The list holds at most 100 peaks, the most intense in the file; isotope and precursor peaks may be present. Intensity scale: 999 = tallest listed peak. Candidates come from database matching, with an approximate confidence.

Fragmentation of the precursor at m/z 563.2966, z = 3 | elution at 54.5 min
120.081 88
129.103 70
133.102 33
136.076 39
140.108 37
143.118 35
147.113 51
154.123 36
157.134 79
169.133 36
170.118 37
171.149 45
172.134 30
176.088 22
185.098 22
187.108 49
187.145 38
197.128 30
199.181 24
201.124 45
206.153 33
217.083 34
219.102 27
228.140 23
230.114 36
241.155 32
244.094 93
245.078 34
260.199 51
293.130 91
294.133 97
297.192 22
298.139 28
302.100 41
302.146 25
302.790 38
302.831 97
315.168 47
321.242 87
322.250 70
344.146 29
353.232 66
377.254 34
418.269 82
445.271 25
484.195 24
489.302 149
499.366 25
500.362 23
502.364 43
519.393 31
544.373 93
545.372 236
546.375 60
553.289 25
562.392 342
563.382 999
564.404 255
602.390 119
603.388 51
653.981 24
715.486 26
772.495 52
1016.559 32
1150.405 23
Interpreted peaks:
| m/z | ion |
|---|---|
| 147.113 | y1 |
| 260.199 | y2 |
| 418.269 | y4 |
| 489.302 | y5 |
| 602.390 | y6 |
| 715.486 | y7 |
| 772.495 | y8 |
| 1016.559 | y10 |
| 244.094 | b3 |
| 129.103 | y1-18 |
| 201.124 | y4-17^2+ |
| 230.114 | int(AGT) |
| 302.100 | int(DEG) |
| 344.146 | int(DID) |
| 603.388 | y6 isotope |
Best candidate: AGDVTDIDEGILAGTLK
How sure: 0.99
Calculated mass: 1686.8676 Da | Precursor neutral mass: 1686.868 Da | Peptide ends: one end was not made by the enzyme | Order not fixed by the main ion series: A1-D3, V4-I7, D8-E9, G14-T15

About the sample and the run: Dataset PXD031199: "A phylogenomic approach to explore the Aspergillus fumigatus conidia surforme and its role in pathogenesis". Sample details: material: conidial surface peptides (trypsin shaving); medium: potato dextrose agar. The protease here was trypsin. Recorded on Q Exactive HF.